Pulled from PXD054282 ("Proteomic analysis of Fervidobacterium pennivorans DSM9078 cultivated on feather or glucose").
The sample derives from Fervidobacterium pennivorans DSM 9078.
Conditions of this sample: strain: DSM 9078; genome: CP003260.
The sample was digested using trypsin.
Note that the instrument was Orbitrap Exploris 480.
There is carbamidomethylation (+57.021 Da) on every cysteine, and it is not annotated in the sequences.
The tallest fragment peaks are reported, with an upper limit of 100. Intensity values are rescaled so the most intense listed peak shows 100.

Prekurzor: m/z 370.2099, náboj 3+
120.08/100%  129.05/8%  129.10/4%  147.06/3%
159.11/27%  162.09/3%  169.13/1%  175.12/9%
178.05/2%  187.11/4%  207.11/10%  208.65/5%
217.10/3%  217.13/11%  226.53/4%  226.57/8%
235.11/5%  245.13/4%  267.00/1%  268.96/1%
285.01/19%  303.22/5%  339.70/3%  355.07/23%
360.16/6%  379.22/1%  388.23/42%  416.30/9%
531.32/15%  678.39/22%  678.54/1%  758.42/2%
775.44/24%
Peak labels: 175.12: y1, 303.22: y2, 416.30: y3, 208.65: y3(2+), 531.32: y4, 678.39: y5, 339.70: y5(2+), 775.44: y6, 388.23: y6(2+), 235.11: b2, 758.42: y6-NH3, 379.22: y6-H2O(2+), 217.10: b2-H2O, 207.11: a2, 159.11: int(SV-CO), 187.11: int(SV), 217.13: int(PF-CO), 245.13: int(PF), 360.16: int(PFD), 120.08: imm(F)
Match: FSVPFDLKR
Confidence in the match: 0.99
Elemental formula: C53H81N13O13 | Calculated mass: 1107.6077 Da | Precursor error: +0.2 ppm | Bond coverage: 7 of 8 | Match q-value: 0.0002 | Taxon: Fervidobacterium pennivorans